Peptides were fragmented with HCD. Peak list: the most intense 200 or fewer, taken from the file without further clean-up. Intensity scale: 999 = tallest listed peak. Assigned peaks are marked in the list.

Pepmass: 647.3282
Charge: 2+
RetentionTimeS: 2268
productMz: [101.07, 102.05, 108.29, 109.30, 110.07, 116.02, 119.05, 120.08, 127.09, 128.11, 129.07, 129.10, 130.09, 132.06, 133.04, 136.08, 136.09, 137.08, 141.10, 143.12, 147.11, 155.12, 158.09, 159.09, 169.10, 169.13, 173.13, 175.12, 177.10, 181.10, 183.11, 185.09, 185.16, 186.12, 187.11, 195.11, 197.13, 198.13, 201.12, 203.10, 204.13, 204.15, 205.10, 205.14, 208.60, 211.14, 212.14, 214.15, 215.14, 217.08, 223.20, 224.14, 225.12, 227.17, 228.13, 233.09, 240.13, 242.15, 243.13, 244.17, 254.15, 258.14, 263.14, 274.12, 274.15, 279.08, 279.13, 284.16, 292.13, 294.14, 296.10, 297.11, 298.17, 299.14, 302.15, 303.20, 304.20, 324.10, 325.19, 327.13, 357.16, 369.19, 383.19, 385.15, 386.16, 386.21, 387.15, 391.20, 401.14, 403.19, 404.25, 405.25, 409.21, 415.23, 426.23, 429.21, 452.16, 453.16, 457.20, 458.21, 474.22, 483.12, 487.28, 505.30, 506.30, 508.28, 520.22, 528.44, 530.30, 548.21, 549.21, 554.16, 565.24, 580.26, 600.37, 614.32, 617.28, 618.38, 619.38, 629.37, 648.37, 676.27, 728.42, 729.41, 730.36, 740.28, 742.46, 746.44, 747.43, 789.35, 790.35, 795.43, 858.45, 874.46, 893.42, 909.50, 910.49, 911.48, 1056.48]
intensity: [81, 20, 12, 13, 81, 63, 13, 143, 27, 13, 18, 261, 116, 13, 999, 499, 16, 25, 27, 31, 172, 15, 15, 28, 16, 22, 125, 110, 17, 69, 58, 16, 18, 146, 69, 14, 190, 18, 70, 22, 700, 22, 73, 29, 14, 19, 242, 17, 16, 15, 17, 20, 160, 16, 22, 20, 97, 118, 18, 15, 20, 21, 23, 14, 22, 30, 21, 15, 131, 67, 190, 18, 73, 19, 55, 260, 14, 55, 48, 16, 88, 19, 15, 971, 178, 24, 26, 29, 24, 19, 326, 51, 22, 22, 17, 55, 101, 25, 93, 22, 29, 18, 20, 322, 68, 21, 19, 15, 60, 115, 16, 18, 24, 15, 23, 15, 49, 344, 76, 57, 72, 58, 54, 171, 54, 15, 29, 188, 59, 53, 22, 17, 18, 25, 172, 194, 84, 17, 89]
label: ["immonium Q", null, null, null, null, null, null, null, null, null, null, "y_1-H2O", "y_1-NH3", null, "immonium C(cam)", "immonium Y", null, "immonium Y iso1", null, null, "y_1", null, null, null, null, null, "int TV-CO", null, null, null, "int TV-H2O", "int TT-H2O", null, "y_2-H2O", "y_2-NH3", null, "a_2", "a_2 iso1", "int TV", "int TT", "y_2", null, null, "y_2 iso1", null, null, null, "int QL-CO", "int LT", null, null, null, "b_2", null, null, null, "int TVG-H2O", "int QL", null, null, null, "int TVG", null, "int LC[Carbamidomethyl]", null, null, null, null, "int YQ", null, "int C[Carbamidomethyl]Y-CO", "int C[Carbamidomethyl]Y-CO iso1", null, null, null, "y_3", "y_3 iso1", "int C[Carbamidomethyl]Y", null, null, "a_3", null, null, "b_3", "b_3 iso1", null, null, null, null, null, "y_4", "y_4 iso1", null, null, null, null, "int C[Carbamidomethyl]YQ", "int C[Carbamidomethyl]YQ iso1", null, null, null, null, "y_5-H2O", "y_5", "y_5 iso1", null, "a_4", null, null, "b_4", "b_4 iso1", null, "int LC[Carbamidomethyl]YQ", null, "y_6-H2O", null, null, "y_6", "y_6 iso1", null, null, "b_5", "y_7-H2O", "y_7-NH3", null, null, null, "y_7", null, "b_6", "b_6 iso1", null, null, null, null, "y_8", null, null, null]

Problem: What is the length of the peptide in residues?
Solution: A total of 11 residues.

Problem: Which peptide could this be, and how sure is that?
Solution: [Gln->pyro-Glu]-QLC[Carbamidomethyl]YQLTTVGK
Estimated probability: 0.99

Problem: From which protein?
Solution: Coatomer subunit alpha (COPA, P53621), residues 1011 to 1021.